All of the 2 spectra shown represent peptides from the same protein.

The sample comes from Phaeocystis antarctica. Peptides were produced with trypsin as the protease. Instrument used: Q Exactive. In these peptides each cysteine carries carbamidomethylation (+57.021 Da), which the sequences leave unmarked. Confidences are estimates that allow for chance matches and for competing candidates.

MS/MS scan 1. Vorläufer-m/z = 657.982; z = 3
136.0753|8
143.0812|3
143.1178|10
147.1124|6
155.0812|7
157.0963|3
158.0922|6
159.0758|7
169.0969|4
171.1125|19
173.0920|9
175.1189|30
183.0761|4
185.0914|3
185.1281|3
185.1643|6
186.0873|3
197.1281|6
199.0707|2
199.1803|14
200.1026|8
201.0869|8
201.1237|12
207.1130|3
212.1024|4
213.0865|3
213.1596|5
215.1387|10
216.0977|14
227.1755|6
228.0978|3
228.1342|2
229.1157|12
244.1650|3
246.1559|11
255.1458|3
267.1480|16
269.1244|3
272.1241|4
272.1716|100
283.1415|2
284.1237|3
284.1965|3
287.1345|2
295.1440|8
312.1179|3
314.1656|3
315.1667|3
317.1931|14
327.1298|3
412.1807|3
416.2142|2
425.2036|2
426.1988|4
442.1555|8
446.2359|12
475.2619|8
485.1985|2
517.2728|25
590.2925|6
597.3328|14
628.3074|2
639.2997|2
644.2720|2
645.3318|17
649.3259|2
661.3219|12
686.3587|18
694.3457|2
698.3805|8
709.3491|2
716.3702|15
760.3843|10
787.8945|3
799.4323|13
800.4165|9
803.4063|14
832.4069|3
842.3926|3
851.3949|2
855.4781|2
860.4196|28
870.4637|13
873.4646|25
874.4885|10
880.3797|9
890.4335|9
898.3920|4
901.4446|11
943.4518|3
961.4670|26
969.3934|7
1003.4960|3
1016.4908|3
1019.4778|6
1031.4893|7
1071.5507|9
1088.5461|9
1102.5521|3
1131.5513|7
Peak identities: 143.1178 a2+; 158.0922 y1-NH3+; 171.1125 b2+; 175.1189 y1+; 216.0977 int GSA; 244.1650 a3+; 246.1559 y2+; 269.1244 int SAQ-H2O; 272.1241 int AEA; 287.1345 int SAQ; 314.1656 y6-H2O++; 317.1931 y3+; 327.1298 int PDGG; 442.1555 int PDGGD; 446.2359 y4+; 517.2728 y5+; 628.3074 y6-NH3+; 645.3318 y6+; 716.3702 y7+; 803.4063 y8+; 860.4196 y9+; 880.3797 b10-H2O+; 898.3920 b10+; 943.4518 y10-H2O+; 961.4670 y10+
Putative IDs:
#1 VATPDGGDQGLTGSAQAEAAR (near certain, 99%)

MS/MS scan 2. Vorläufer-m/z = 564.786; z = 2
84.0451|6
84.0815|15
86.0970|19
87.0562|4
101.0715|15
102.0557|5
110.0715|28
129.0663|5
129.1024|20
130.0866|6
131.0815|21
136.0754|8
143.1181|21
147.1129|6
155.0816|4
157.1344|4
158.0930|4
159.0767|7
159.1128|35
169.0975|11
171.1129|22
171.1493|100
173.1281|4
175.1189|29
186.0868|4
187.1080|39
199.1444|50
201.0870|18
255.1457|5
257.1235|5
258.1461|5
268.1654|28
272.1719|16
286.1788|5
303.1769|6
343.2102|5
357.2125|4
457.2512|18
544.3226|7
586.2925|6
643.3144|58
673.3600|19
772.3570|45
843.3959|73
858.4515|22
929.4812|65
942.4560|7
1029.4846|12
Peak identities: 84.0451 immonium E-H2O; 87.0562 immonium N; 102.0557 immonium E; 143.1181 int VA-CO; 158.0930 y1-NH3+; 159.1128 a2+; 169.0975 b2-H2O+; 171.1129 int VA; 175.1189 y1+; 186.0868 int NA; 187.1080 b2+; 201.0870 int AE; 255.1457 y2-NH3+; 258.1461 int SVA; 268.1654 b3-H2O+; 272.1719 y2+; 286.1788 b3+; 343.2102 y3+; 357.2125 b4+; 457.2512 y4+; 586.2925 y5+; 643.3144 y6+; 772.3570 y7+; 843.3959 y8+; 942.4560 y9+; 1029.4846 y10+
Putative IDs:
#1 VSVAEGENAPR (near certain, 99%)

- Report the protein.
  Calmodulin (PANT1444_LOCUS21147, A0A7S0I5E3).

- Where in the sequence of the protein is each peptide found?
  VATPDGGDQGLTGSAQAEAAR (2-22), VSVAEGENAPR (423-433).

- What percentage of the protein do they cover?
  That is 32 of 1058 residues, so 3%.